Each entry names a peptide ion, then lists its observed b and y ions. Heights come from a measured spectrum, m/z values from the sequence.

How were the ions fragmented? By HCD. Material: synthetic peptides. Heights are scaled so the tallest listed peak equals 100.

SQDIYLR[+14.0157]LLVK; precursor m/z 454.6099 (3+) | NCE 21
147.11  2 y1
216.10  16 b2
331.12  2 b3
459.81  6 y7++
516.35  10 y8++
573.87  100 y9++
637.90  5 y10++

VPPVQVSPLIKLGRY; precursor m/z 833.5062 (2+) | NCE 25
197.13  15 b2
294.18  4 b3
393.25  4 b4
395.20  2 y3
508.29  2 y4
521.31  7 b5
620.38  8 b6
636.38  2 y5
637.39  2 y11++
707.41  3 b7
735.45  18 y13++
742.97  2 b14++
783.97  100 y14++
959.60  5 y8
1030.63  1 b10
1046.64  9 y9
1145.70  5 y10
1273.76  4 y11
1372.83  2 y12
1469.88  17 y13

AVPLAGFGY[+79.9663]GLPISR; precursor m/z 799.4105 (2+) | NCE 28
171.11  2 b2
175.12  2 y1
262.15  4 y2
268.17  3 b3
381.25  2 b4
452.29  3 b5
472.29  18 y4
545.26  1 y9++
609.29  4 y11++
642.39  4 y6
656.38  2 b7
665.83  2 y12++
714.36  100 y13++
885.42  4 y7
942.44  17 y8
956.43  6 b9
1089.51  8 y9
1146.53  24 y10
1217.57  17 y11
1330.66  3 y12
1427.71  4 y13

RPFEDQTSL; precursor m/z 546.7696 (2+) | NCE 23
132.10  33 y1
219.13  99 y2
254.16  9 b2
320.18  17 y3
387.18  14 b6++
401.23  4 b3
437.71  42 b7++
448.24  1 y4
481.22  29 b8++
530.27  12 b4
563.27  1 y5
645.30  14 b5
773.36  50 b6
839.38  3 y7
874.41  100 b7
961.44  45 b8

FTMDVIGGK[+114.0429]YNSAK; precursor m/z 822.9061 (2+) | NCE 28
147.11  5 y1
249.12  13 b2
495.19  22 b4
582.29  7 y5
594.26  17 b5
698.85  9 y12++
707.34  6 b6
749.37  8 y13++
824.43  6 y6
881.45  18 y7
938.47  100 y8
1051.55  68 y9
1150.62  14 y10
1265.65  19 y11
1396.69  10 y12

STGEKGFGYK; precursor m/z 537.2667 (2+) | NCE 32
147.11  97 y1
189.09  28 b2
310.18  16 y2
350.19  6 y6++
367.20  21 y3
375.15  8 b4
443.23  63 y8++
493.75  55 y9++
514.27  18 y4
560.27  4 b6
571.29  68 y5
699.38  42 y6
764.36  18 b8
828.43  18 y7
885.45  100 y8
927.42  6 b9
986.49  5 y9

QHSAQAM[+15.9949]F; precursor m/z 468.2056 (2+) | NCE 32
166.09  57 y1
266.12  21 b2
276.63  17 b5++
312.15  13 b6++
313.12  29 y2
353.16  8 b3
424.19  22 b4
552.25  37 b5
623.29  100 b6

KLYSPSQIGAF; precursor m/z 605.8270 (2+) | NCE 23
166.09  100 y1
237.12  33 y2
242.19  4 b2
294.14  26 y3
402.72  4 b7++
405.25  24 b3
407.23  19 y4
459.26  9 b8++
487.77  55 b9++
492.28  38 b4
523.29  52 b10++
535.29  3 y5
589.33  2 b5
622.32  1 y6
676.37  6 b6
719.37  33 y7
804.43  50 b7
806.40  20 y8
917.51  75 b8
969.47  5 y9
974.53  60 b9
1045.57  85 b10

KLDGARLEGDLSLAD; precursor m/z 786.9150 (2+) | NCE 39
134.04  67 y1
205.08  80 y2
242.19  40 b2
357.21  47 b3
442.25  13 b8++
485.27  13 b5
528.28  100 b10++
584.82  27 b11++
628.34  27 b12++
641.37  13 b6
883.50  13 b8
940.52  13 b9
1055.55  100 b10
1168.63  13 b11
1216.62  33 y12
1255.66  27 b12
1331.64  27 y13

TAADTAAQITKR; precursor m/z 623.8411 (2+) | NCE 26
173.09  52 b2
175.12  16 y1
244.13  15 b3
303.21  5 y2
359.16  22 b4
404.26  17 y3
444.77  16 y8++
460.20  10 b5
502.28  16 y9++
517.35  16 y4
531.24  9 b6
537.80  100 y10++
573.32  27 y11++
602.28  5 b7
645.40  27 y5
716.44  58 y6
730.34  8 b8
787.48  43 y7
843.42  7 b9
888.53  49 y8
1003.55  39 y9
1074.59  47 y10